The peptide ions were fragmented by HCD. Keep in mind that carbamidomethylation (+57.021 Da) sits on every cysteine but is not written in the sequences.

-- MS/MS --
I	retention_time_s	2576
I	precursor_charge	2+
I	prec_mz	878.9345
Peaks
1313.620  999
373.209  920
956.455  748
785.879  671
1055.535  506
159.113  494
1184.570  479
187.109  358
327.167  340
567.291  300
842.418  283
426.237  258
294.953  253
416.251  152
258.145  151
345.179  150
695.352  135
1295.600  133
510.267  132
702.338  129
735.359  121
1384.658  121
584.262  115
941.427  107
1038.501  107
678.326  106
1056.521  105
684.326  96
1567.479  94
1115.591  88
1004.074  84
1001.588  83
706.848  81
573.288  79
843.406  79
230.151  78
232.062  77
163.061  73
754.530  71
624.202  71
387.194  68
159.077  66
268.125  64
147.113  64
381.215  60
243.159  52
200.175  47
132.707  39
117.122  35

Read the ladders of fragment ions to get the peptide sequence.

For precursor m/z 878.9345 and charge 2+: neutral mass 1755.854 Da.

y series read C-terminus first; origin at water plus a proton (19.018):
y1 147.113: +128.095 = K
y3 373.209: +226.096 = a gap (could be E + P, in either order)
y4 510.267: +137.058 = H
y5 567.291: +57.024 = G
y6 695.352: +128.061 = Q
y7 842.418: +147.066 = F
y8 956.455: +114.037 = N
y9 1055.535: +99.080 = V
y10 1184.570: +129.035 = E
y11 1313.620: +129.050 = E
End of the y ladder to MH+: 443.24 = an unassigned stretch

b series, read from the N-terminus, starting from a proton (1.007):
b2 187.109: +186.102 = a gap (could be S + V, in either order)
b4 345.179: +158.070 = a gap (could be A + S, or G + T, in either order)
b6 573.288: +228.109 = a gap (could be D + L/I, or E + V, or M + P, in either order)
b7 702.338: +129.050 = E
b? 1384.658: +682.320 = an unassigned stretch
From the final b ion to the full peptide (MH+, water subtracted): 354.19 = an unassigned stretch

From b 345.179, y 1313.620 and the neutral mass: 99.07 = V

From these steps alone: [gap 186.102][gap 158.070]VEEVNFQGH[gap 226.096]K.

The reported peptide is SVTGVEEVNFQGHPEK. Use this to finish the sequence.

The gap of 186.102 is SV, calculated 186.100.
The gap of 158.070 is TG, calculated 158.069.
The gap of 226.096 is PE, calculated 226.095.
Calculated mass 1755.843 Da; observed 1755.854 Da.

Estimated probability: 0.99
Assigned peaks: 147.113 y1, 373.209 y3, 510.267 y4, 567.291 y5, 695.352 y6, 842.418 y7, 956.455 y8, 1055.535 y9, 1184.570 y10, 1313.620 y11, 706.848 y12^2+, 735.359 y13^2+, 785.879 y14^2+, 187.109 b2, 345.179 b4, 573.288 b6, 702.338 b7, 1384.658 b13, 258.145 y2-H2O, 678.326 y6-NH3, 1038.501 y9-NH3, 1295.600 y11-H2O, 327.167 b4-H2O, 426.237 b5-H2O, 684.326 b7-H2O, 159.113 a2, 159.077 internal-TG